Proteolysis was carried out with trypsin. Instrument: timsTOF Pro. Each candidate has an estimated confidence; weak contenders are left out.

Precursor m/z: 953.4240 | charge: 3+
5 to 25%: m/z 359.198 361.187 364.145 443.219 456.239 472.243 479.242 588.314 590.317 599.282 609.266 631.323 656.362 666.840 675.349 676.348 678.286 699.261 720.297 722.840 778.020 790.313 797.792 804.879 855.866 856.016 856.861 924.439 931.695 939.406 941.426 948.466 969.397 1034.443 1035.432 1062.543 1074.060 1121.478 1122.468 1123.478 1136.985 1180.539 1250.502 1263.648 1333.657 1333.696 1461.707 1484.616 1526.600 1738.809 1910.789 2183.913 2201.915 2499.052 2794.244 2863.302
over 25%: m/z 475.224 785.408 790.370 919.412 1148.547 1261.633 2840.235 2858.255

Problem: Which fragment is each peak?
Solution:
- 361.187: y3
- 472.243: b4
- 475.224: y4
- 588.314: y5
- 631.323: b11^2
- 656.362: b6
- 666.840: b12^2
- 675.349: y6
- 722.840: b13-NH3^2
- 785.408: b7
- 790.313: y14-H2O^2
- 790.370: y7
- 804.879: b14^2
- 855.866: y15^2
- 919.412: y8
- 948.466: b8
- 1034.443: y9
- 1121.478: y10
- 1148.547: b10
- 1250.502: y11
- 1261.633: b11
- 1461.707: b13
- 1526.600: y13
- 1910.789: y17
- 2183.913: b19
- 2858.255: parent

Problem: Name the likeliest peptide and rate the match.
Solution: DLKDALEYAELAEM(+15.99)ESDEDSLNDAR
Certainty: 99%

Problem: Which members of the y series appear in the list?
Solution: y3, y4, y5, y6, y7, y8, y9, y10, y11, y13, y15 and y17.